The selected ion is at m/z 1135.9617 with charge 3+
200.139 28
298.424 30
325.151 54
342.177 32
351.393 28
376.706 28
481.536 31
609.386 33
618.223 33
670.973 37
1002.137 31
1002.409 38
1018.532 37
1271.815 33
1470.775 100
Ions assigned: {"y8": 1018.532, "y12": 1470.775, "b3": 342.177, "b3-NH3": 325.151, "a2": 200.139}
Suggested sequence: QVNVPALVVFLNKVDIADPELLELVEMELR
Match confidence: tentative
Competing matches: none in contention
Measured neutral mass: 3404.863 Da

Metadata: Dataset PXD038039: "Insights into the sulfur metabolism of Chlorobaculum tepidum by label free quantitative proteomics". Organism of origin: Chlorobaculum tepidum TLS. Conditions of this sample: material: whole cell lysate; time: 40 hours post incubation. Proteins were digested with trypsin. Method used for fragmentation: HCD.